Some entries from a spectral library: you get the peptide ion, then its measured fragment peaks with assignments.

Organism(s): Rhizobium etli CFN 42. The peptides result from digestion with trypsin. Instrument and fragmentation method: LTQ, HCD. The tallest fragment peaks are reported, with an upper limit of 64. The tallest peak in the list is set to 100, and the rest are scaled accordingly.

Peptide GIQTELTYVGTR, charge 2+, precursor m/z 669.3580
```
110.072	24
120.081	6
129.111	18
143.118	43 [a2]
159.092	21
171.113	18 [b2]
175.119	26 [y1]
178.265	26
185.092	5
199.108	6
199.181	11
212.103	12 [int. QT-H2O]
213.087	7
225.099	5
230.114	7 [int. QT]
244.130	26
261.164	14
296.151	8
299.172	17 [b3]
303.177	8
324.146	11
333.189	28 [y3]
382.209	7 [b4-H2O]
400.221	8 [b4]
409.155	12
416.261	8
432.257	22 [y4]
509.258	18
511.249	8 [b5-H2O]
559.321	10
563.332	10
566.293	11
575.299	32 [y10-H2O²⁺]
595.321	35 [y5]
608.328	16
660.358	6 [prec-H2O²⁺]
696.368	68 [y6]
781.452	15
792.390	5
806.417	9
809.453	73 [y7]
900.555	11
907.418	6
909.511	22
935.463	8
938.497	45 [y8]
980.549	48
1004.473	10
1012.636	7
1013.638	19
1021.534	5 [y9-H2O]
1039.543	100 [y9]
1064.503	18
1077.562	6
1093.633	13
1095.658	6
1110.486	17
1113.658	10
1149.594	6 [y10-H2O]
1150.582	17 [y10-NH3]
1151.536	21
1153.555	6
1167.601	17 [y10]
1199.720	12
```
Confidence: firm

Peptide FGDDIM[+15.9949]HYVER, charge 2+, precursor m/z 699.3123
```
110.072	13 [H immonium]
120.081	39 [F immonium]
129.111	27
175.119	69 [y1]
178.267	23
201.088	7
205.098	11 [b2]
231.114	6
249.124	16
277.119	8
288.083	8 [int. GDD]
288.204	7
304.162	12 [y2]
320.125	16 [b3]
330.146	7
348.123	6
393.700	6 [y6-CH4SO²⁺]
403.231	22 [y3]
425.699	6 [y6²⁺]
435.152	35 [b4]
446.274	7
450.241	9 [y7-CH4SO²⁺]
453.283	32
459.188	6
470.308	8
482.241	10 [y7²⁺]
507.756	7 [y8-CH4SO²⁺]
520.241	21
525.305	6
539.754	17 [y8²⁺]
560.316	7
565.269	9 [y9-CH4SO²⁺]
566.295	42 [y4]
593.780	22 [y10-CH4SO²⁺]
597.268	12 [y9²⁺]
625.778	16 [y10²⁺]
631.274	7 [b6-CH4SO]
655.389	34
658.308	10
667.314	100 [prec-CH4SO²⁺]
674.355	24
681.407	14
682.391	15
690.308	12 [prec-H2O²⁺]
703.354	58 [y5]
773.427	22
786.391	67 [y6-CH4SO]
850.388	31 [y6]
856.468	7
899.475	16 [y7-CH4SO]
920.465	13
931.398	6 [b8-CH4SO]
963.475	9 [y7]
985.509	6
995.392	7 [b8]
1014.504	11 [y8-CH4SO]
1023.614	6
1049.507	8
1056.544	11
1078.498	7 [y8]
1120.539	11
1129.530	7 [y9-CH4SO]
1186.553	8 [y10-CH4SO]
1250.545	6 [y10]
```
Confidence: firm

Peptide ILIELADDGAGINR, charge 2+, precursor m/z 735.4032
```
120.081	4
129.111	21
131.118	4
136.076	4
175.119	13 [y1]
178.258	4
178.268	8
185.129	3 [int. LA]
199.181	49 [a2]
215.140	11 [int. IE-CO]
225.124	4 [int. IE-H2O]
227.176	78 [b2]
229.119	3
242.151	17 [int. AGI]
243.135	30 [int. IE]
289.163	8 [y2]
295.239	5
300.156	3 [int. LAD]
325.188	4
340.260	14 [b3]
353.183	10
355.654	3
356.219	31 [int. LIE]
427.256	7 [int. IELA]
441.308	6 [a4]
452.252	6
459.269	12 [y4]
469.303	26 [b4]
530.307	4 [y5]
540.341	7
577.793	3
587.327	44 [y6]
676.327	6
702.355	29 [y7]
747.362	7
773.418	3
774.415	6
782.492	4
783.493	8
817.382	57 [y8]
870.525	6
888.419	100 [y9]
893.563	3
903.456	6
921.529	3
956.556	6
957.558	18
958.560	19
981.454	3
998.483	10
1001.503	77 [y10]
1018.483	10
1050.524	9
1057.631	5
1112.533	12 [y11-H2O]
1113.648	9
1114.651	19
1117.551	3
1130.546	77 [y11]
1186.547	4
1226.738	8
1227.736	24
1243.631	51 [y12]
1356.715	5 [y13]
```
Confidence: firm